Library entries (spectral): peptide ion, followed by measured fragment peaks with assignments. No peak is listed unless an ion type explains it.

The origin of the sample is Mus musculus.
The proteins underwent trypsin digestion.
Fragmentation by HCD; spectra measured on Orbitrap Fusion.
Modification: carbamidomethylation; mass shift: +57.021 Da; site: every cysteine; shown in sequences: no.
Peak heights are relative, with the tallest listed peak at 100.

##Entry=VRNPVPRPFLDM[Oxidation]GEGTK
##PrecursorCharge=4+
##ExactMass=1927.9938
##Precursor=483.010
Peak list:
120.0809 = 4.3 b2-NH3²⁺
129.1023 = 9.0 y1-H2O
130.0863 = 3.8 y1-NH3
147.1124 = 8.9 y1
234.1395 = 5.9 b4²⁺
239.1500 = 3.5 b2-NH3
254.1609 = 13.0 PR internal
256.1777 = 3.9 b2
305.1812 = 11.5 y3
370.2201 = 100.0 b3
434.2249 = 3.3 y4
450.2424 = 4.8 b4-NH3
467.2729 = 4.4 b4
491.2453 = 19.6 y5
532.3171 = 6.5 b9²⁺
574.2791 = 5.9 y6-CH4SO
611.3668 = 4.2 PRPFL internal
638.2818 = 9.1 y6
646.3659 = 14.8 b11²⁺
650.3416 = 24.9 y12-CH4SO²⁺
673.3333 = 5.6 y12-H2O²⁺
682.3383 = 48.1 y12²⁺
726.3962 = 12.5 PRPFLD internal
753.3027 = 3.2 y7
$$$$
Confidence in the match: 99%